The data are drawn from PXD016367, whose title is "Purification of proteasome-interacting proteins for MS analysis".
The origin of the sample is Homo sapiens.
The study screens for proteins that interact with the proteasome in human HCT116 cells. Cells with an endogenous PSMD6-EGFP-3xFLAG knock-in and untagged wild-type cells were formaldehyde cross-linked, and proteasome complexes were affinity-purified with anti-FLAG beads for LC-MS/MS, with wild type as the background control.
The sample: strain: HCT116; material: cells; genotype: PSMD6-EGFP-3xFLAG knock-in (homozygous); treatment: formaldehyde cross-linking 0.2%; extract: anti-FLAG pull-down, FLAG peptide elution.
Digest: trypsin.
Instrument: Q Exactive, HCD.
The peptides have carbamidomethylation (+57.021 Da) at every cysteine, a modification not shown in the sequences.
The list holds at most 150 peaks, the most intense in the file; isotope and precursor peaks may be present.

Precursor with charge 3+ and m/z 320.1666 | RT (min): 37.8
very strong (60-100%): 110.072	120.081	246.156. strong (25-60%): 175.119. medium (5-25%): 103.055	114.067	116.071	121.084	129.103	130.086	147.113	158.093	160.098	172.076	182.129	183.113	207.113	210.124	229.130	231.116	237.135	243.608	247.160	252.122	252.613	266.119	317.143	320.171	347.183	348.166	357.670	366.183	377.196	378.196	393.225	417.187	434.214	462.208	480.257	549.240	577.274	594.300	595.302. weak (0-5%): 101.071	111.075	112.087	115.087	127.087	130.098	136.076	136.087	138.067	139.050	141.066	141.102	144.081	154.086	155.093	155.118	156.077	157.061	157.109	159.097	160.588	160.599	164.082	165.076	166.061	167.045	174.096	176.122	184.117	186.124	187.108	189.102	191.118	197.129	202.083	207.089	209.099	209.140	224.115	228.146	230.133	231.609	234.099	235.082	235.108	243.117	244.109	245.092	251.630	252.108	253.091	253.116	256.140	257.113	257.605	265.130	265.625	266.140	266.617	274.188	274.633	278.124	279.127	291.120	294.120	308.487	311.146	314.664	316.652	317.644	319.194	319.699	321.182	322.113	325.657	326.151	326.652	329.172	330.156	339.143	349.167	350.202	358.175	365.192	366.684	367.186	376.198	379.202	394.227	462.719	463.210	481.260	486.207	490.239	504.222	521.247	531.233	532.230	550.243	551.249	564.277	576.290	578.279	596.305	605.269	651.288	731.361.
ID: QVHNSFAR [0.99]
Modifications: none
Molecular formula: C41H63N15O12
Error: -0.1 ppm
Explained intensity: 67%
Precursor neutral mass: 957.478 Da
Stretches of unproven order: Q1-V2
Ion assignments: 101.071: a1, 110.072: imm(H), 111.075: imm(H) isotope, 112.087: imm(R-NH3), 120.081: imm(F), 121.084: imm(F) isotope, 157.109: y1-H2O, 158.093: y1-NH3, 159.097: y1-NH3 isotope, 174.096: b3-H2O++, 175.119: y1, 176.122: y1 isotope, 202.083: internal NS, 207.113: internal SF-CO, 209.140: internal VH-CO, 210.124: b2-H2O, 224.115: internal HN-CO, 228.146: y2-H2O, 229.130: y2-NH3, 230.133: y2-NH3 isotope, 231.116: b4-H2O++, 231.609: b4-NH3++, 235.108: internal SF, 237.135: internal VH, 246.156: y2, 247.160: y2 isotope, 252.108: internal HN, 274.633: b5-H2O++, 339.143: internal HNS, 347.183: b3-H2O, 348.166: b3-NH3, 349.167: b3-NH3 isotope, 357.670: y6-NH3++, 358.175: y6-NH3++ isotope, 365.192: b3, 366.183: y6++, 366.684: y6++ isotope, 376.198: y3-NH3, 393.225: y3, 394.227: y3 isotope, 462.208: b4-NH3, 463.210: b4-NH3 isotope, 480.257: y4, 481.260: y4 isotope, 486.207: internal HNSF, 549.240: b5-NH3, 550.243: b5-NH3 isotope, 551.249: b5-NH3 2nd isotope, 576.290: y5-H2O, 577.274: y5-NH3, 578.279: y5-NH3 isotope, 594.300: y5, 595.302: y5 isotope, 596.305: y5 2nd isotope, 731.361: y6